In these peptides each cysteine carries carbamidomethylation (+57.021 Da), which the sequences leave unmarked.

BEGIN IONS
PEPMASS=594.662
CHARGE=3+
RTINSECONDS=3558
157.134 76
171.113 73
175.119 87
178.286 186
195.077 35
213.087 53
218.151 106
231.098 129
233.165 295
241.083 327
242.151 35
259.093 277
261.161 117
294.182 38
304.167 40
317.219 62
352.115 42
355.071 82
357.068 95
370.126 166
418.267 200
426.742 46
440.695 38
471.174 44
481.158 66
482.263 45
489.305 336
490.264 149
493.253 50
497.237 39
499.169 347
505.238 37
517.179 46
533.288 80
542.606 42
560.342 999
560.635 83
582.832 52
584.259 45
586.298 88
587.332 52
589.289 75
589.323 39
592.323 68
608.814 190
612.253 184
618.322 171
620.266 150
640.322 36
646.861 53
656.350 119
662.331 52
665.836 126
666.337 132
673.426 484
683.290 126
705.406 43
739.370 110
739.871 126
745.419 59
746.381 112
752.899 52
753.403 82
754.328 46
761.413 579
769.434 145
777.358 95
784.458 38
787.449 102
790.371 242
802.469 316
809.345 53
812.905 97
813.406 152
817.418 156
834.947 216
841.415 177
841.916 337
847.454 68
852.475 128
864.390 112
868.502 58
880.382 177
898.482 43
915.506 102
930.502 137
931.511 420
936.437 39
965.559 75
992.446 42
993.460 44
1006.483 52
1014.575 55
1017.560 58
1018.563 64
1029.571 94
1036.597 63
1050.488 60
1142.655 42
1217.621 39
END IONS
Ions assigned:
ion	m/z
y1	175.119
y4	490.264
y5	618.322
y6	746.381
y7	817.418
y8	930.502
y9	1029.571
y10	1142.655
y14^2	761.413
y15^2	834.947
b2	261.161
b6	640.322
b7	753.403
b8	852.475
b8^2	426.742
b9	965.559
b10	1036.597
b11^2	582.832
b12^2	646.861
y14-NH3^2	752.899
a2	233.165
Rank 1: LFGGQHLVIAQQSLDR
Probability: 99%
Modified residues: none
Calculated monoisotopic mass: 1780.9584 Da
Matched intensity: 22%
Bond coverage: 10 of 15
Protein: Probable ketoamine kinase YniA (yniA, P58065)
Location: 267-282
Protein's organism: Escherichia coli
Precursor neutral mass: 1780.964 Da
Looks chimeric with: DVHEAAADALGLDDSQR (3+), giving y4 505.238, y5 620.266, y7 790.371, b8 809.345, b9 880.382, b10 993.460, b11 1050.488

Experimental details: Sampled organism(s): Escherichia coli. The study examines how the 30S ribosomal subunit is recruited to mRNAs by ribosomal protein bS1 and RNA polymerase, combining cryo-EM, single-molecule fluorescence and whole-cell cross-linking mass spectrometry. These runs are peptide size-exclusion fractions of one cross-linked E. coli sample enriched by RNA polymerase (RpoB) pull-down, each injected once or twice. Experimental condition: fraction: peptide SEC fraction 10. The digestion used trypsin. The spectra come from Orbitrap Fusion Lumos, and fragmentation was by HCD.